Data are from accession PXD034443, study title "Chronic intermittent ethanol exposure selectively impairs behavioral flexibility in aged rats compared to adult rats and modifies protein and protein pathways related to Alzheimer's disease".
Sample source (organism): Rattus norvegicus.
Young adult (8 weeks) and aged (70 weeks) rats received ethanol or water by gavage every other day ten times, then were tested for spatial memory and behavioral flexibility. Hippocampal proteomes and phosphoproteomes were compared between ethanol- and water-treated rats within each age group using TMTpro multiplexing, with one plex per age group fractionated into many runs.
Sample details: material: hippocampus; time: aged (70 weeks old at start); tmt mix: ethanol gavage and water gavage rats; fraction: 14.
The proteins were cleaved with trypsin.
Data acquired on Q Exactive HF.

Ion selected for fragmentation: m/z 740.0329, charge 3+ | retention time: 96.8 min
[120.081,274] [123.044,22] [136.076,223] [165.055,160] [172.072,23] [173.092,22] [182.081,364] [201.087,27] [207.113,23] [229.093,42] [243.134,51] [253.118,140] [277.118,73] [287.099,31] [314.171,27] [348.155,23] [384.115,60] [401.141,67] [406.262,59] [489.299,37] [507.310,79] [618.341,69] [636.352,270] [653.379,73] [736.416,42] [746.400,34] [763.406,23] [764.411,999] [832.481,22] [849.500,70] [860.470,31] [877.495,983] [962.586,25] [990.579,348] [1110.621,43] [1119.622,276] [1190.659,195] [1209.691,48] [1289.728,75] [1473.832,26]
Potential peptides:
1. [TMTpro]-TTEQLIEAVNNGDFEAY: 0.99
Mods: a TMTpro tag on the N-terminus
Elemental formula: C91[13C]7H149N21[15N]2O35
Precursor mass error: +0.3 ppm
Share of listed intensity explained: 91%
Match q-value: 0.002
From protein: Calcium/calmodulin-dependent protein kinase type II subunit beta (Camk2b, P08413)
Species: Rattus norvegicus
Observed mass: 2217.077 Da
Fragment ions:
764.41 → b4
877.50 → b5
182.08 → y1
990.58 → b6
1119.62 → b7
120.08 → imm(F)
636.35 → b3
136.08 → imm(Y)
1190.66 → b8
253.12 → y2
507.31 → b2
1289.73 → b9
277.12 → FE internal
849.50 → a5
618.34 → b3-H2O
401.14 → NNGD internal
406.26 → b1
243.13 → IE internal
736.42 → a4
229.09 → NN internal
489.30 → b2-H2O
746.40 → b4-H2O
287.10 → NGD internal
860.47 → b5-NH3
314.17 → IEA internal
201.09 → EA internal
962.59 → a6
348.16 → FEA internal
172.07 → NG internal
173.09 → EA-CO internal